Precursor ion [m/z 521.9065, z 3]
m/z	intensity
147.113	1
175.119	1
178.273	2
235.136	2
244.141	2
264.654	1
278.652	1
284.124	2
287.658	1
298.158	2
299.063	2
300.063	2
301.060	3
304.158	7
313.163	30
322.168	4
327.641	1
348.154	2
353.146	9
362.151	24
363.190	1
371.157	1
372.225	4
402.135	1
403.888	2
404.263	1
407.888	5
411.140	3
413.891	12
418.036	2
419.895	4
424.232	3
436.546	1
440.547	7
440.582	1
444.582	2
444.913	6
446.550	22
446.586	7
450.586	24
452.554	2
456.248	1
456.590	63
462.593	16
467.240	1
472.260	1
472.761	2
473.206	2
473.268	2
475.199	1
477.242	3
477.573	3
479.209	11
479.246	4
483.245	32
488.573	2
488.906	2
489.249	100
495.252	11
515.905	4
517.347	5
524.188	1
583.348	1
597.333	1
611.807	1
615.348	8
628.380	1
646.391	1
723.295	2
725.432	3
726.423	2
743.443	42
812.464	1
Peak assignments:
y1 +K: 147.113
y3 +TR: 404.263
y4 +L: 517.347
y5 +E: 646.391
y6 +P: 743.443
y6²⁺: 372.225
b2 +RS: 244.141
b3 +S(ph): 411.140
b4²⁺ +R: 284.124
b5²⁺ +S: 327.641
b8²⁺ +S(ph)PE: 524.188
y5-H2O: 628.380
y6-H2O: 725.432
y6-NH3: 726.423
y7-H3PO4: 812.464
y10-H3PO4²⁺: 611.807
b3-H3PO4: 313.163
b4-H3PO4²⁺: 235.136
b5-H3PO4²⁺: 278.652
b6-H3PO4: 723.295
b6-H3PO4²⁺: 362.151
b6-H2O²⁺: 402.135
b8-H3PO4²⁺: 475.199
p-H3PO4³⁺: 489.249
p-H2O³⁺: 515.905
internal PELTR: 597.333
Match: RSS(ph)RSS(ph)PELTRK
ID confidence: likely, 65%
Other contenders: RSSRS(ph)S(ph)PELTRK [long shot, 25%]; RS(ph)SRSS(ph)PELTRK [long shot, 10%]
The peaks do not settle the modification site.
Neutral mass: 1562.698 Da

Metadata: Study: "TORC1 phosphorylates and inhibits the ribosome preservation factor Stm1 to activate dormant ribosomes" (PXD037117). Species in the dataset: Saccharomyces cerevisiae and Homo sapiens. Run on Orbitrap Fusion Lumos.